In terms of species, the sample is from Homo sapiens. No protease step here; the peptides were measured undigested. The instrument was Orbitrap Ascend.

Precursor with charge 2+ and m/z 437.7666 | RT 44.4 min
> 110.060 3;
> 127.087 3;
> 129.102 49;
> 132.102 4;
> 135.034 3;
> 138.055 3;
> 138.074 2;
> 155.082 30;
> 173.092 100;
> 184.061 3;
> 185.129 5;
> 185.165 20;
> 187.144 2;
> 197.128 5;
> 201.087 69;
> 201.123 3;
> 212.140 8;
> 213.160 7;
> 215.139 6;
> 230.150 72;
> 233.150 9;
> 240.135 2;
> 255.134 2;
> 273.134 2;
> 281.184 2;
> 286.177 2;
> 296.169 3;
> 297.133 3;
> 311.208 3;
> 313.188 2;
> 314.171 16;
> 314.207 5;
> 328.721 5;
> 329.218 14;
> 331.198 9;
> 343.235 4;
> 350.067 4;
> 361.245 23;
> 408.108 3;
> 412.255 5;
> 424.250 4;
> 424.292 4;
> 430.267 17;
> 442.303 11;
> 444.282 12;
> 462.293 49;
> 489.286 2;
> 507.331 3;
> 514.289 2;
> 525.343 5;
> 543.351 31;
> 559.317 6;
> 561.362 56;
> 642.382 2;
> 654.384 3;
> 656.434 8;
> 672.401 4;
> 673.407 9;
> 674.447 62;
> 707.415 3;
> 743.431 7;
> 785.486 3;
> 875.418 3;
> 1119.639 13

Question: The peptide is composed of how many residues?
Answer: Residues: 8.

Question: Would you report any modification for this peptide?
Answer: The answer is no.

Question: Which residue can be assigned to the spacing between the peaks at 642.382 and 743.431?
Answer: That is a gap of 101.049, so it matches threonine (T) (residue mass 101.048).

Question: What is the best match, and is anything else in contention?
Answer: AEIVTKTI
Est. probability: 99%
Lower-ranked matches: nothing close

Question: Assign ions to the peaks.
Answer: y1 (132.10), a2 (173.09), int IV-28 (185.17), b2 (201.09), int VT (201.12), int TK-18 (212.14), int IV (213.16), y2-18 (215.14), int TK (230.15), y2 (233.15), y5^2 (281.18), a3 (286.18), int VTK-18 (311.21), int TKT-18 (313.19), b3 (314.17), int IVT (314.21), y6-18^2 (328.72), int VTK (329.22), int TKT (331.20), y3-18 (343.24), y3 (361.25), int VTKT (430.27), int IVTK (442.30), y4-18 (444.28), y4 (462.29), b5 (514.29), y5-18 (543.35), y5 (561.36), b6 (642.38), y6-18 (656.43), y6 (674.45), b7 (743.43)

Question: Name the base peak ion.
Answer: Ion a2 is the peak at m/z 173.092: the first 2 residues (AE), charge 1+, minus CO.